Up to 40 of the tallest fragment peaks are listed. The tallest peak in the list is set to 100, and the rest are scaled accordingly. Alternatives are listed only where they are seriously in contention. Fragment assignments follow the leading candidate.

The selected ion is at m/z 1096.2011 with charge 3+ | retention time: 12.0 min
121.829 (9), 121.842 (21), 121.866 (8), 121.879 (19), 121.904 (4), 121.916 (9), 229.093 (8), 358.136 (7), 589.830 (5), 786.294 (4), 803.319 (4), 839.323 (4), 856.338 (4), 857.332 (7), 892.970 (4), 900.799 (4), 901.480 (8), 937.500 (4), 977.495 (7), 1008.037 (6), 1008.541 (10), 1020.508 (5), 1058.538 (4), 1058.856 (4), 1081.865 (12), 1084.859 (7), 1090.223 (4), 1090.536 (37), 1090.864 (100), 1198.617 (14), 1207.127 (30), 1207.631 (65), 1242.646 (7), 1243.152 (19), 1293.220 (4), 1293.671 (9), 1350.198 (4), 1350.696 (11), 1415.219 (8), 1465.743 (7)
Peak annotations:
m/z 589.83: y12^2
m/z 901.48: y18^2
m/z 1008.04: y21^2 +AAA
m/z 1207.13: y25^2
m/z 1242.65: y26^2 +A
m/z 1350.20: y28^2 +NT
m/z 229.09: b2 +NN
m/z 358.14: b3 +E
m/z 803.32: b7
m/z 892.97: y18-17^2
m/z 1198.62: y25-17^2
m/z 786.29: b7-17
m/z 856.34: b8-18
m/z 857.33: b8-17
m/z 1090.54: parent-17^3
m/z 1008.54: y21^2 isotope
m/z 1090.86: parent-17^3 isotope
m/z 1207.63: y25^2 isotope
m/z 1243.15: y26^2 isotope
m/z 1350.70: y28^2 isotope
Rank 1: NNETENTAPATEAAAPAQAQQPATGGRGPRGPR - probable
Monoisotopic mass: 3285.5835 Da
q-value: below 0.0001
Protein's organism: Akkermansia muciniphila
Measured neutral mass: 3285.581 Da

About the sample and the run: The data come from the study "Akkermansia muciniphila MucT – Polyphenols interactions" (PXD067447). The sample was sourced from Akkermansia muciniphila ATCC BAA-835. The sample: strain: MucT (ATCC BAA-835); material: cells; medium: basal medium; treatment: vehicle control; time: 21 h. The digestion used trypsin. Spectra from Orbitrap Exploris 480, fragmentation method HCD.